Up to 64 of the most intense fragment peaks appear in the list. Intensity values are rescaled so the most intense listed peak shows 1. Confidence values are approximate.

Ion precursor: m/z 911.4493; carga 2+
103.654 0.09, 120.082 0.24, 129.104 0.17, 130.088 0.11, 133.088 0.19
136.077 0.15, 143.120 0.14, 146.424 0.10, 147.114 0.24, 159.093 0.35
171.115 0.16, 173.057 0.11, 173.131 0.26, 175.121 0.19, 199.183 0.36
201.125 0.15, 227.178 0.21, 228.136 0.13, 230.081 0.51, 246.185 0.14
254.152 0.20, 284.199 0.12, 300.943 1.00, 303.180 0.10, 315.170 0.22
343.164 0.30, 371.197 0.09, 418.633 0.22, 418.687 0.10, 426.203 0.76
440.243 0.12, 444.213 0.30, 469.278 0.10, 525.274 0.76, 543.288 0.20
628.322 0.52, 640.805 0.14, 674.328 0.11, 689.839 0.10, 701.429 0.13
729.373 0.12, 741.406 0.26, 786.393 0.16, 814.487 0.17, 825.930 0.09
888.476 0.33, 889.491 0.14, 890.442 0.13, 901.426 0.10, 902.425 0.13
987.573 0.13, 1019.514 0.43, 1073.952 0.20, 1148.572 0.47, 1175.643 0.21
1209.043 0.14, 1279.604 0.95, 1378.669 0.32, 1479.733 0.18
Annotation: 175.121 = y1, 303.180 = y3, 440.243 = y4, 628.322 = y6, 741.406 = y7, 888.476 = y8, 1019.514 = y9, 1148.572 = y10, 1279.604 = y11, 1378.669 = y12, 689.839 = y12^2, 1479.733 = y13, 173.057 = b1, 230.081 = b2, 343.164 = b3, 444.213 = b4, 543.288 = b5, 674.328 = b6, 426.203 = b4-H2O, 525.274 = b5-H2O, 315.170 = a3, 902.425 = precursor-H2O^2, 143.120 = internal GL-CO, 171.115 = internal GL, 173.131 = internal TV-CO, 201.125 = internal TV, 120.082 = immonium F
Interpretation: [Carbamyl]-EGLTVMEMFISTHGAR
Certainty: 90%
Modified residues: carbamylation on the N-terminus
Formula: C77H124N22O25S2
Error: +16.0 ppm
Share of listed intensity explained: 58%
Bond coverage: 13 of 15
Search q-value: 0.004
Neutral mass: 1820.884 Da
Stretches of unproven order: S11-T12, G14-A15

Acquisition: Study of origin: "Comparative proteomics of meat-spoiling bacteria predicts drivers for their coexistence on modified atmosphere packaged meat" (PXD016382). Recorded for this sample: material: bacterial cells; medium: meat simulation medium; time: exponential growth phase. The peptides come from proteins digested with trypsin. The measurements used Q Exactive HF-X as the mass spectrometer and HCD for fragmentation.